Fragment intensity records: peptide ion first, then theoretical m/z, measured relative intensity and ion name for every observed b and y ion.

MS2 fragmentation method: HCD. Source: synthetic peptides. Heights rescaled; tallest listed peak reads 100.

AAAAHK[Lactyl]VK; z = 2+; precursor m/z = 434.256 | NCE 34
143.08;61 = b(2)
147.11;17 = y(1)
214.12;14 = b(3)
246.18;4 = y(2)
327.70;20 = y(5)++
363.22;38 = y(6)++
622.33;40 = b(6)
654.39;65 = y(5)
721.40;5 = b(7)
725.43;100 = y(6)

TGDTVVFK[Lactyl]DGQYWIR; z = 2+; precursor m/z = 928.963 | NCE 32
159.08;39 = b(2)
175.12;92 = y(1)
274.10;82 = b(3)
288.20;27 = y(2)
375.15;64 = b(4)
469.23;19 = y(7)++
474.22;100 = b(5)
569.29;34 = y(8)++
573.29;19 = b(6)
637.35;12 = y(4)
741.89;6 = y(11)++
765.40;19 = y(5)
785.36;4 = b(13)++
822.43;41 = y(6)
878.44;18 = y(14)++
937.45;39 = y(7)
1137.57;35 = y(8)
1284.64;71 = y(9)
1383.71;77 = y(10)
1482.77;28 = y(11)
1583.82;3 = y(12)
1682.81;1 = b(14)

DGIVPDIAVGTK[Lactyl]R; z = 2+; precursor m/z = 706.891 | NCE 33
175.12;100 = y(1)
286.14;24 = b(3)
476.28;47 = y(3)
533.30;7 = y(4)
632.37;3 = y(5)
703.41;8 = y(6)
816.49;8 = y(7)
931.52;4 = y(8)
1028.57;35 = y(9)
1127.64;7 = y(10)

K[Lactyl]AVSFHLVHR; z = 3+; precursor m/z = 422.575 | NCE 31
175.12;81 = y(1)
262.67;4 = y(4)++
272.16;38 = b(2)
312.18;44 = y(2)
331.20;61 = y(5)++
371.23;30 = b(3)
371.70;46 = b(6)++
404.73;20 = y(6)++
411.25;81 = y(3)
428.24;7 = b(7)++
448.25;62 = y(7)++
458.26;5 = b(4)
497.78;73 = y(8)++
524.33;100 = y(4)
533.30;86 = y(9)++
546.30;3 = b(9)++
605.33;16 = b(5)
661.39;48 = y(5)
742.39;11 = b(6)
808.46;10 = y(6)
855.47;1 = b(7)
895.49;20 = y(7)
954.54;2 = b(8)

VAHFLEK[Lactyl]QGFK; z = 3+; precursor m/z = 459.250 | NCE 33
147.11;100 = y(1)
171.11;7 = b(2)
294.18;19 = y(2)
308.17;30 = b(3)
351.20;26 = y(3)
455.24;16 = b(4)
479.26;10 = y(4)
615.32;7 = b(10)++
679.38;12 = y(5)
697.37;14 = b(6)
808.42;6 = y(6)
1068.57;11 = y(8)

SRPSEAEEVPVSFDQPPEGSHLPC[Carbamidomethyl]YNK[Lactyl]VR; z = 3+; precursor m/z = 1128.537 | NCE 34
175.12;62 = y(1)
886.39;88 = b(8)
985.46;100 = b(9)
1181.58;30 = b(11)
1402.69;26 = y(11)
1530.71;82 = b(14)
1658.77;58 = b(15)

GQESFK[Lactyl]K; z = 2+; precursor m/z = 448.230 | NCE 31
147.11;28 = y(1)
186.09;91 = b(2)
291.17;5 = y(4)++
315.13;8 = b(3)
347.23;51 = y(2)
355.69;1 = y(5)++
402.16;1 = b(4)
419.72;1 = y(6)++
494.30;31 = y(3)
549.23;1 = b(5)
581.33;65 = y(4)
710.37;100 = y(5)
749.35;1 = b(6)
838.43;1 = y(6)

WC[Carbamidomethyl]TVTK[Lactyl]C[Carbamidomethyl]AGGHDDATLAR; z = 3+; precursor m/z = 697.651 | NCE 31
175.12;98 = y(1)
246.16;31 = y(2)
359.24;13 = y(3)
449.72;13 = y(8)++
460.29;17 = y(4)
506.74;37 = y(10)++
531.32;28 = y(5)
540.24;1 = b(8)++
542.26;39 = y(11)++
568.75;2 = b(9)++
597.26;16 = b(10)++
646.35;54 = y(6)
761.38;40 = y(7)
822.39;3 = y(15)++
898.44;39 = y(8)
923.40;2 = b(16)++
955.46;9 = y(9)
958.92;3 = b(17)++
1008.43;2 = b(7)
1012.48;100 = y(10)
1083.52;73 = y(11)
1136.49;4 = b(9)
1193.51;2 = b(10)